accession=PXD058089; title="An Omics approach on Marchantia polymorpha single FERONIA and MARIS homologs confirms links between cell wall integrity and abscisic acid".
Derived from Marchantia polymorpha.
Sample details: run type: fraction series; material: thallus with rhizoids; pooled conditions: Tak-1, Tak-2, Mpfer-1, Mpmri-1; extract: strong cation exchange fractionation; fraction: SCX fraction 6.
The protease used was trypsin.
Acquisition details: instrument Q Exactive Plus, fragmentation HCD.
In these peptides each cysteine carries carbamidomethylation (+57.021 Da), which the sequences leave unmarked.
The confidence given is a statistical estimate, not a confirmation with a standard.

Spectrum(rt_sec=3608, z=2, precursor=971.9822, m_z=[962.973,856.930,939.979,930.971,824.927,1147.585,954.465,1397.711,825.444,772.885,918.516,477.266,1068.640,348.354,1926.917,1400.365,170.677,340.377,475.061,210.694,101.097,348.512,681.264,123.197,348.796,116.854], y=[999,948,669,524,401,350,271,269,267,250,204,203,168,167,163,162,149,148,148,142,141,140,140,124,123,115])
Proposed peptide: ETPAM[+15.9949]HINDLSLQGTTAK (prob. 0.90)
Formula: C81H135N23O30S
Monoisotopic mass: 1941.9466 Da
Mass error: +1.7 ppm
Matched intensity: 58%
Cleavages seen: 6 of 17
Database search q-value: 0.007
Protein: Ribonuclease (AXG93_1027s1120, A0A176W327)
Location: 564-581
Fragment annotation:
y5 477.266
y14²⁺ 772.885
y16-CH4SO²⁺ 824.927
y16²⁺ 856.930
y9 918.516
p-CH4SO²⁺ 939.979
p-H2O²⁺ 962.973
y11 1147.585
y13 1397.711